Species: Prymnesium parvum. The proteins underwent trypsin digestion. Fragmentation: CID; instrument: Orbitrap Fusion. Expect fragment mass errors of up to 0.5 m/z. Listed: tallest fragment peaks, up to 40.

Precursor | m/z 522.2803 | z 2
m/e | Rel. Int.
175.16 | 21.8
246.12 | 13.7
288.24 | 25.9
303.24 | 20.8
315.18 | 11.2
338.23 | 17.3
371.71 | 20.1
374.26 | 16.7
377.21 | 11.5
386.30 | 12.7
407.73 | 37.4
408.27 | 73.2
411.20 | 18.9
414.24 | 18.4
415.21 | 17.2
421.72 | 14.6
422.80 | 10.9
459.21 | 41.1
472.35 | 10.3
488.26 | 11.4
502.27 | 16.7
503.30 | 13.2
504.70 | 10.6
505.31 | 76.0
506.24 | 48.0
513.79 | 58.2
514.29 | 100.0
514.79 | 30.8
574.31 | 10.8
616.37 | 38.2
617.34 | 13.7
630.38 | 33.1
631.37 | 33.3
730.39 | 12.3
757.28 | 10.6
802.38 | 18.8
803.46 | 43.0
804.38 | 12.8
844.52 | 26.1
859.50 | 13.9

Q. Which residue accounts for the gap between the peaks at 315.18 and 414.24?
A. The two peaks differ by 99.06; this matches valine (V), residue mass 99.07.

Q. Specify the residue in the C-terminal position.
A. Arginine, written R.

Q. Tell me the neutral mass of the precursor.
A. 1042.546 Da, which is the difference m/z − 1.00728 multiplied by 2.

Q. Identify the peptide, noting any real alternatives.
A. VTNVQQAGAR - almost certain

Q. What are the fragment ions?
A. 175.16 (y1) | 246.12 (y2) | 303.24 (y3) | 374.26 (y4) | 502.27 (y5) | 630.38 (y6) | 315.18 (b3) | 414.24 (b4) | 386.30 (a4)

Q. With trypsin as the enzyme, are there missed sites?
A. Missed cleavages: none.